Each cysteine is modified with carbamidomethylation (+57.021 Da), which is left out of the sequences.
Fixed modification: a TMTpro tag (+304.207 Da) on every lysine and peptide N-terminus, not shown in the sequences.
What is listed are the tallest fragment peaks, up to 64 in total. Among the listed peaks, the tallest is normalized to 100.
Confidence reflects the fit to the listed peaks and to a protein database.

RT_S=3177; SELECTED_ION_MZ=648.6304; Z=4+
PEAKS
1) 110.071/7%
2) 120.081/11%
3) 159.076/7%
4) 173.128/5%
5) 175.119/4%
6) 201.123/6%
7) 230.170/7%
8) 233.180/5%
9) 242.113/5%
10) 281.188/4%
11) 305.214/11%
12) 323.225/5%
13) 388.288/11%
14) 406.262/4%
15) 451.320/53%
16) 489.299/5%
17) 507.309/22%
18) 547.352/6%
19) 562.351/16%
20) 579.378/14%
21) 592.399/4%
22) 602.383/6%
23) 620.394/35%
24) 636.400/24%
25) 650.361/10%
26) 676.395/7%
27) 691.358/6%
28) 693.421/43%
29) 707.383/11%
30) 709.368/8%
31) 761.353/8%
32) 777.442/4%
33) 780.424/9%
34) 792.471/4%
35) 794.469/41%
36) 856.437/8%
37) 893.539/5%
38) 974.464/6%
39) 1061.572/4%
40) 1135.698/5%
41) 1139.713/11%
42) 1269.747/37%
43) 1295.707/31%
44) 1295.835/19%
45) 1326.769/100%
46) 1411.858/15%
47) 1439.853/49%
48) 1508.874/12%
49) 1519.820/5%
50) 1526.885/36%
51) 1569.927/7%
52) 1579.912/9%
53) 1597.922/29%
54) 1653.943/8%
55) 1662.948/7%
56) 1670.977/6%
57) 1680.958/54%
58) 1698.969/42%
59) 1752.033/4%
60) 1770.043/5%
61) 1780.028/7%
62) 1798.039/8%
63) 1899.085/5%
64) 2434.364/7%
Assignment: TTICGKGLSATVTGGQK
Confidence: very strong, 99%
Explained intensity: 79% | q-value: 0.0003 | Precursor neutral mass: 2590.492 Da | Order taken from the database: G5-K6
Fragment annotation:
1326.769 → b7
1680.958 → b11-H2O
451.320 → y1
1439.853 → b8
693.421 → y4
1698.969 → b11
794.469 → y5
1269.747 → b6
1526.885 → b9
620.394 → b3
1597.922 → b10
636.400 → y3
507.309 → b2
562.351 → y2-NH3
1411.858 → a8
579.378 → y2
1508.874 → b9-H2O
305.214 → tag ion
707.383 → int CGKG
650.361 → int CGK
780.424 → b4
1579.912 → b10-H2O
1798.039 → b12
1780.028 → b12-H2O
1569.927 → a10
159.076 → int SA
676.395 → y4-NH3
547.352 → int GKG
1670.977 → a11
201.123 → int LS
602.383 → b3-H2O
489.299 → b2-H2O
893.539 → y6
173.128 → int LS-CO
1899.085 → b13
1770.043 → a12
406.262 → b1
592.399 → a3
777.442 → y5-NH3

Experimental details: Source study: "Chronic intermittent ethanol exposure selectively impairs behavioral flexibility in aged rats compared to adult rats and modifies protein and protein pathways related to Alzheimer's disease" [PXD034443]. Sample organism: Rattus norvegicus. Experimental condition: material: hippocampus; time: young adult (8 weeks old at start); tmt mix: ethanol gavage and water gavage rats; fraction: 18. Protease: trypsin. These spectra were measured on Q Exactive HF.